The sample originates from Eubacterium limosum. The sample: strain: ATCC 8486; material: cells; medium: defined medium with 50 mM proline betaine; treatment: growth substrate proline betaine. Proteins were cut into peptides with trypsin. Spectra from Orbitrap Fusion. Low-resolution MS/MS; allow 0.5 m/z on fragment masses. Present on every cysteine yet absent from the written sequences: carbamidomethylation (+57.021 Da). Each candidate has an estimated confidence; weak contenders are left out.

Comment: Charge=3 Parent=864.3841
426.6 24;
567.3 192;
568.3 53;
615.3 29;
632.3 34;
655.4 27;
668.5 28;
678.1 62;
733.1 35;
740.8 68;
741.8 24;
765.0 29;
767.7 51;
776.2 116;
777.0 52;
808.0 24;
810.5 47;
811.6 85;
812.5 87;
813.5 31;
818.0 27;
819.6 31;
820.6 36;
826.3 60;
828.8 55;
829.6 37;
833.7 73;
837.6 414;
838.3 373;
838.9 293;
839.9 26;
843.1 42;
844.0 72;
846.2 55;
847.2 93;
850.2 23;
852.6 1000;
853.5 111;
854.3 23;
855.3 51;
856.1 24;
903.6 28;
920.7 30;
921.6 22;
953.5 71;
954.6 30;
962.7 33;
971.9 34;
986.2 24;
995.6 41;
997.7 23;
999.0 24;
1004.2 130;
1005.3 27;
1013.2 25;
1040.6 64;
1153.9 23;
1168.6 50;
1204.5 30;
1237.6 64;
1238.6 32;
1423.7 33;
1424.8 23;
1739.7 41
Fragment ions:
| m/z | ion |
|---|---|
| 567.3 | y4 |
| 568.3 | y4 M+1 |
| 615.3 | b6-NH3 |
| 632.3 | b6 |
| 668.5 | y5 |
| 776.2 | b15^2 |
| 812.5 | y15-H2O^2 |
| 852.6 | y7 |
| 853.5 | y7 M+1 |
| 953.5 | y8 |
| 954.6 | y8 M+1 |
| 1004.2 | b20-H2O^2 |
| 1013.2 | b20^2 |
| 1040.6 | y9 |
| 1168.6 | y11 |
| 1237.6 | b12 |
| 1238.6 | b12 M+1 |
| 1423.7 | b13 |
| 1424.8 | b13 M+1 |
| 1739.7 | b17 |
Leading candidate: MMIANATGCSSIWGASTPSTPYCK
Estimated probability: 0.90
Other contenders: n/a
Precursor error: -0.8 ppm | Intensity explained: 45% | Bond coverage: 8 of 23 | Species: Eubacterium limosum | Observed mass: 2590.130 Da | Order not fixed by the main ion series: M1-A6, T7-I12, G14-A15, P18-S19, P21-K24